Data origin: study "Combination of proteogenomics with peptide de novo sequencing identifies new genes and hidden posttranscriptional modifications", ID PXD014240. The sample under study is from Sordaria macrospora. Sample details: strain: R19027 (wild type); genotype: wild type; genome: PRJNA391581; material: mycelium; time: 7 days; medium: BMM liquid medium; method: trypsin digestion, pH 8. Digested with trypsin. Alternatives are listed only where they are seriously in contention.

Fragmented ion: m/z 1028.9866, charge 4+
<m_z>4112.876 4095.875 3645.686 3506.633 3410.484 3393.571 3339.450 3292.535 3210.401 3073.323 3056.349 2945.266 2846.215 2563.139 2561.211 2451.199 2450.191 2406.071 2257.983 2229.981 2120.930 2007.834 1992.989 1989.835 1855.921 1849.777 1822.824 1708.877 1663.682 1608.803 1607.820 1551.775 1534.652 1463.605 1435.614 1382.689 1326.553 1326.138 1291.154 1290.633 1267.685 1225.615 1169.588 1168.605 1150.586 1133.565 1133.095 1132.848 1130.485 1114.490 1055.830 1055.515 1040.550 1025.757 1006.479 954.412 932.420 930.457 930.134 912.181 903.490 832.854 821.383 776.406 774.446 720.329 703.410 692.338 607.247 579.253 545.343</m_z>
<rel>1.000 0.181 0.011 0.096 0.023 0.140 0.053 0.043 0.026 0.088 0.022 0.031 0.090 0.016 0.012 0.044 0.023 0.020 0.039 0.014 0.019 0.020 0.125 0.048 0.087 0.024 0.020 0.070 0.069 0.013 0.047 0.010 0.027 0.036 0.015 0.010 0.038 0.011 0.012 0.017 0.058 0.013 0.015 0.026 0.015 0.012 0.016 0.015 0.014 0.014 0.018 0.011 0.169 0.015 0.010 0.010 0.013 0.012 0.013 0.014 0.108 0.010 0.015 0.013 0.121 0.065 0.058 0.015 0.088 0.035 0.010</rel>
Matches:
1. (pyro)-QTEQHLTEFNDHAEWGTLHFTGPADVQHEAGTSGLLR (high)
PTMs: cyclisation to pyroglutamate on the N-terminus
Mass error: +3.0 ppm
Share of listed intensity explained: 86%
Cleavages seen: 22 of 36
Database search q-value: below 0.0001
From protein: Glutaminase A (SMACR_02525, A0A8S8ZQD4)
Species: Sordaria macrospora
Neutral mass: 4111.917 Da
Order not fixed by the main ion series: Q1-H5, E8-D11, G16-T17, P23-A24, G31-T32, S33-R37
Assigned peaks: 545.343 (y5+) | 579.253 (a5+) | 607.247 (b5+) | 692.338 (a6+) | 703.410 (y7+) | 720.329 (b6+) | 774.446 (y8+) | 821.383 (b7+) | 903.490 (y9+) | 932.420 (b8-H2O+) | 1040.550 (y10+) | 1150.586 (y11-H2O+) | 1168.605 (y11+) | 1225.615 (y23++) | 1267.685 (y12+) | 1326.553 (b11+) | 1382.689 (y13+) | 1435.614 (a12+) | 1463.605 (b12+) | 1534.652 (b13+) | 1607.820 (y16+) | 1663.682 (b14+) | 1708.877 (y17+) | 1849.777 (b15+) | 1855.921 (y18+) | 1989.835 (b17-H2O+) | 1992.989 (y19+) | 2007.834 (b17+) | 2120.930 (b18+) | 2229.981 (a19+) | 2257.983 (b19+) | 2450.191 (y23+) | 2451.199 (y23+ iso1) | 2561.211 (y24-H2O+) | 2563.139 (b22+) | 2846.215 (b25+) | 2945.266 (b26+) | 3056.349 (b27-NH3+) | 3073.323 (b27+) | 3210.401 (b28+) | 3292.535 (y30+) | 3339.450 (b29+) | 3393.571 (y31+) | 3410.484 (b30+) | 3506.633 (y32+) | 4112.876 (precursor+)